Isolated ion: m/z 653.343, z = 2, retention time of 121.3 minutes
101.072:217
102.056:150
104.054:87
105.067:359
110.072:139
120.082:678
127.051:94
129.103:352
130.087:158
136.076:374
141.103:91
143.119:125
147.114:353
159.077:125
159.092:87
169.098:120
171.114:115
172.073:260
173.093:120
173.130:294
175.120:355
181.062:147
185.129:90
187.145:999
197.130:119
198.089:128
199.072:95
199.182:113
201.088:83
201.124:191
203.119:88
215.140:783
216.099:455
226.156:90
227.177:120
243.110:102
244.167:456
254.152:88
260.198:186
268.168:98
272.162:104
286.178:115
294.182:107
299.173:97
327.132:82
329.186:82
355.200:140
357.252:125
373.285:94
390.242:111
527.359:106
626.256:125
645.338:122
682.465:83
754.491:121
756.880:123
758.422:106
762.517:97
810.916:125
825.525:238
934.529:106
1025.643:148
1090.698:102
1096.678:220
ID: GNAEFDIDALIK
Match probability: 99%
Also possible: nothing close
PTMs: none | Formula: C58H92N14O20 | Monoisotopic mass: 1304.6612 Da | Explained intensity: 20% | Backbone bonds with an ion: 6 of 11 | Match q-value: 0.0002 | Species: Candida albicans
Peak labels: 120.082 Imm-F, 147.114 y1, 129.103 y1-H2O, 172.073 b2, 260.198 y2, 130.087 y1-NH3, 102.056 Imm-E, 934.529 y8, 243.110 b3, 373.285 y3

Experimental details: organism=Candida albicans. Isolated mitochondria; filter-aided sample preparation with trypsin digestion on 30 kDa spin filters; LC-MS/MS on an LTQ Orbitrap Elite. Sample conditions: material: isolated mitochondria; extract: FASP trypsin digest. The peptides result from digestion with trypsin. Instrument: LTQ Orbitrap Elite; fragmentation: HCD.